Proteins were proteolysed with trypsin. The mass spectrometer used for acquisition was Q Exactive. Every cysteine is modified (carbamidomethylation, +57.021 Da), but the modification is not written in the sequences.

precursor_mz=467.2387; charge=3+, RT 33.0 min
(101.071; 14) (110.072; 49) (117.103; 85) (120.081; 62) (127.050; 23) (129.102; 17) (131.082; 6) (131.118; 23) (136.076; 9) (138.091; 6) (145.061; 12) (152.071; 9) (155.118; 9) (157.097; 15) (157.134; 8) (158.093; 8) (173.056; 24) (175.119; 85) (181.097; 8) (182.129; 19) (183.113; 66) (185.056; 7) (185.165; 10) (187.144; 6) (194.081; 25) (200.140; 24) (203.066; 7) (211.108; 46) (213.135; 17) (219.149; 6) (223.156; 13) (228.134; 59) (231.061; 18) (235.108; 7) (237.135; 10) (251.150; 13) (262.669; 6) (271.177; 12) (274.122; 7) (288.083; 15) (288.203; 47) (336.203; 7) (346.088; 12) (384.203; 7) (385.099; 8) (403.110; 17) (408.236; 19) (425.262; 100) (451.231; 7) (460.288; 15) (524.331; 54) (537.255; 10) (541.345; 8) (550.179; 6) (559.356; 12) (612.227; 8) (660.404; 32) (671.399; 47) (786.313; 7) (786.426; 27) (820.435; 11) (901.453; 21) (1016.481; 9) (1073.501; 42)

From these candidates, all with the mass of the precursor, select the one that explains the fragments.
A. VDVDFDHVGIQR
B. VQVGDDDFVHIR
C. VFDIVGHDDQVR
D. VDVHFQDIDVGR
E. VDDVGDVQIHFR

The answer is B, VQVGDDDFVHIR.

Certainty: 99%
Peaks accounted for: Q immonium at 101.07, H immonium at 110.07, F immonium at 120.08, internal VG-28 at 129.10, internal GD-28 at 145.06, internal VG at 157.10, y1-17 at 158.09, internal GD at 173.06, y1 at 175.12, a2 at 200.14, internal DD-28 at 203.07, b2-17 at 211.11, y3^2+ at 213.14, internal HI-28 at 223.16, b2 at 228.13, internal DD at 231.06, internal VH at 237.14, internal HI at 251.15, y4^2+ at 262.67, y2-17 at 271.18, internal GDD at 288.08, y2 at 288.20, y5^2+ at 336.20, internal DDD at 346.09, internal FVH at 384.20, internal GDDD at 403.11, y3-17 at 408.24, y3 at 425.26, y7^2+ at 451.23, y4 at 524.33, y9^2+ at 537.26, y5 at 671.40, y6 at 786.43, y7 at 901.45, y8 at 1016.48, y9 at 1073.50
Probably mixed in: LCTVATLR [z=2] - b2 at 274.12, y4 at 460.29, y5 at 559.36, y6 at 660.40, y7 at 820.44